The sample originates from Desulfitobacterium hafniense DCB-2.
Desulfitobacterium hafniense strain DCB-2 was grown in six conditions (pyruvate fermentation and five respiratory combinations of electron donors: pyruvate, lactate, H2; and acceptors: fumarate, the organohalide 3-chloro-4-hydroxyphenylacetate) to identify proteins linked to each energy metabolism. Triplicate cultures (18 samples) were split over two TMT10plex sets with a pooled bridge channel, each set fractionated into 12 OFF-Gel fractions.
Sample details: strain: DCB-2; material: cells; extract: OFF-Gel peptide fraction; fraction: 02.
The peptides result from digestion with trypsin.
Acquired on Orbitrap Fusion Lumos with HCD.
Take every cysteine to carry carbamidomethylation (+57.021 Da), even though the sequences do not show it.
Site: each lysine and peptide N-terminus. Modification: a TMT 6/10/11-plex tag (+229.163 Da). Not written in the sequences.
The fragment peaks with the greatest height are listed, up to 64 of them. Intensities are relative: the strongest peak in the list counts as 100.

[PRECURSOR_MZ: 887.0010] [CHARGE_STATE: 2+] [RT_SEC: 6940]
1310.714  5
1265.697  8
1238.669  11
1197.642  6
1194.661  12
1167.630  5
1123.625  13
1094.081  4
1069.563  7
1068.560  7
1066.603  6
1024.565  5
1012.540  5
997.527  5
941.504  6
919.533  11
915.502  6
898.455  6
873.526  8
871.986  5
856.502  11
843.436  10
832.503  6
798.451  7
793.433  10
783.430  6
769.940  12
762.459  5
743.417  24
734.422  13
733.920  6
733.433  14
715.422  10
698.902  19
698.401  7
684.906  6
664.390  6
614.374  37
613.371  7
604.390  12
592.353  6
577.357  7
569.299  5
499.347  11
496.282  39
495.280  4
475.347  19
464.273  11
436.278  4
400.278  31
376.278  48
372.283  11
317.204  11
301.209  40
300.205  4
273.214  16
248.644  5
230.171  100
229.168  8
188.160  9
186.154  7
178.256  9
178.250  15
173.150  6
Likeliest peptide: SFLSEFAGLTDK
Posterior probability: 90%
Mods: only the fixed ones
Chemical formula: C76[13C]8H131N15[15N]2O24
Precursor mass error: +6.3 ppm
Explained intensity: 28%
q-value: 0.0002
Organism: Desulfitobacterium hafniense
Precursor neutral mass: 1771.987 Da
Interpreted peaks: [(230.17, "cleaved tag"), (317.20, "b1"), (376.28, "y1"), (436.28, "a2"), (464.27, "b2"), (577.36, "b3"), (592.35, "y3"), (664.39, "b4"), (762.46, "y5"), (793.43, "b5"), (1068.56, "b8"), (1069.56, "b8 iso1")]